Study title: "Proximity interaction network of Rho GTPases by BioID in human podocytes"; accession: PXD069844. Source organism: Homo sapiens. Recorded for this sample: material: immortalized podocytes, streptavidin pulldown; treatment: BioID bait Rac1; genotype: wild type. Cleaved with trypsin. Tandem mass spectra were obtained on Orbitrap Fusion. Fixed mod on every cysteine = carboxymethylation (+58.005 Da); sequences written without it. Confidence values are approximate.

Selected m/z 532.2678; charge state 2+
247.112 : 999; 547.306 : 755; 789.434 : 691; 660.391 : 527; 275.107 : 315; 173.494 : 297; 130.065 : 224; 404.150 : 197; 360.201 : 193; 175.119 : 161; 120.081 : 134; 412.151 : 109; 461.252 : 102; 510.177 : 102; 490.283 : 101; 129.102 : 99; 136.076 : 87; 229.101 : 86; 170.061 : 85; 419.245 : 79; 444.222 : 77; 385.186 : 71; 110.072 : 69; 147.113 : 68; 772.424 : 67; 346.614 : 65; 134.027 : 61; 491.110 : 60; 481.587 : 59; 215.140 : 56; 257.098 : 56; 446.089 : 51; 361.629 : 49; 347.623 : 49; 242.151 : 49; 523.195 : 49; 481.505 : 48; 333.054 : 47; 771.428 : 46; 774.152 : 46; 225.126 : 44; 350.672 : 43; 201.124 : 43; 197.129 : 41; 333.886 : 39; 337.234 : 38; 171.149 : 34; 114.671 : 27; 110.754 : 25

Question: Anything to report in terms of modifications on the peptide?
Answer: No, none to report.

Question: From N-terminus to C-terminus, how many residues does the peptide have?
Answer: Number of residues: 9.

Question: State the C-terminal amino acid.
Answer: R = arginine.

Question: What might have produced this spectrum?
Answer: CLEIGALMR (99%)

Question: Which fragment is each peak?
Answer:
134.027: a1
175.119: y1
242.151: int(IGA)
247.112: a2
257.098: b2-H2O
275.107: b2
404.150: b3
419.245: y3
490.283: y4
547.306: y5
660.391: y6
771.428: y7-H2O
789.434: y7

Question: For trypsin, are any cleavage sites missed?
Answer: Missed cleavages: none.

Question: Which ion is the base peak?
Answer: The annotation at m/z 247.112 is a2, which stands for the first 2 residues (CL), charge 1+, minus CO.

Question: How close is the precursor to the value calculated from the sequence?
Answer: The mass error is +0.8 ppm, as the calculated m/z is 532.2674.

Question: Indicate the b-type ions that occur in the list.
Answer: b2 and b3.